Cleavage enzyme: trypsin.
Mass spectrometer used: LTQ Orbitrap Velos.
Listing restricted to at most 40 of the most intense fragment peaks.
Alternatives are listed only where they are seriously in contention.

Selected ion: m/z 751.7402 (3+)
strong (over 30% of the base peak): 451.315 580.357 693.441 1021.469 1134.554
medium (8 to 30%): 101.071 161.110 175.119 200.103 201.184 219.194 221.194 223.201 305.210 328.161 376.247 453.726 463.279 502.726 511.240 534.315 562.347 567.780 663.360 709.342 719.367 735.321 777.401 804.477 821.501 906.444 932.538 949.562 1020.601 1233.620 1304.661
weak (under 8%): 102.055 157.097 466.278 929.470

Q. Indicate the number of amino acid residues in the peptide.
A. Residues: 15.

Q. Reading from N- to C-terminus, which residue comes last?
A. K, lysine.

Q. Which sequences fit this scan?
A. [+304.2054]-ASAENQ[+0.9840]DLVAQQLEK[+304.2054]
Confidence: confident, 98%

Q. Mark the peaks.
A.
1021.469 b7+
1134.554 b8+
580.357 y2+
693.441 y3+
451.315 y1+
1233.620 b9+
1020.601 y6+
821.501 y4+
663.360 b4+
376.247 b1+
305.210 intact tag
1304.661 b10+
200.103 int AQ
949.562 y5+
777.401 b5+
932.538 y5-NH3+
534.315 b3+
804.477 y4-NH3+
328.161 int AQQ
101.071 Imm-Q
906.444 b6+
463.279 b2+
562.347 y2-H2O+
466.278 y5-H2O++
102.055 Imm-E